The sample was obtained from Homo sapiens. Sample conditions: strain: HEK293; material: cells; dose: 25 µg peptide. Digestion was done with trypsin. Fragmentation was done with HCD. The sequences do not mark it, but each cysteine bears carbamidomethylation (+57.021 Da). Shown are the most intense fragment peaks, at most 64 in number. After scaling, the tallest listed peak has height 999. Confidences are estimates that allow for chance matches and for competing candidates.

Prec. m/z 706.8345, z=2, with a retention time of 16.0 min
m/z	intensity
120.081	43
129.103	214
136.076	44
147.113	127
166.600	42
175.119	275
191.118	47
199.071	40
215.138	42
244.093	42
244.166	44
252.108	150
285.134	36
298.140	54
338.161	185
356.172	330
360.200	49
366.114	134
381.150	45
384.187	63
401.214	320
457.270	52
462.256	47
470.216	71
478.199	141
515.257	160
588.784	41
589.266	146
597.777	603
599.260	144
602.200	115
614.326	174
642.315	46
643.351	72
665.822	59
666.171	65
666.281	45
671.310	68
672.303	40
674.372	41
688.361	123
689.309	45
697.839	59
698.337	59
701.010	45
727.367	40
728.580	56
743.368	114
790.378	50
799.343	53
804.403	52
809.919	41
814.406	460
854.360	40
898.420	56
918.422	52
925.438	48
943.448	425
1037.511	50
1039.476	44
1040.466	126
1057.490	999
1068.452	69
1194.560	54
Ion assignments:
ion	m/z
y1 +R	175.119
y3 +PE	401.214
y4 +N	515.257
y5 +V	614.326
y6 +Q(deam)	743.368
y7 +A	814.406
y8 +E	943.448
y9 +N	1057.490
y10 +H	1194.560
y10(2+)	597.777
y11(2+) +F	671.310
b3 +AFH	356.172
b4 +N	470.216
b5 +E	599.260
b7 +AQ(deam)	799.343
y3-NH3	384.187
y8-H2O	925.438
y9-H2O	1039.476
y9-NH3	1040.466
y10-NH3(2+)	589.266
b3-H2O	338.161
a2	191.118
NE internal	244.093
HN internal	252.108
FH internal	285.134
HNE internal	381.150
imm(F)	120.081
Peptide call: AFHNEAQ(deam)VNPER
Est. probability: 99%
Competing matches: none
Modifications: deamidation on Q7 | Precursor mass error: +4.5 ppm | Share of listed intensity explained: 69% | Cleavages seen: 10 of 11 | From protein: T-complex protein 1 subunit alpha (TCP1, P17987) | Protein's organism: Homo sapiens | Order taken from the database: P10-E11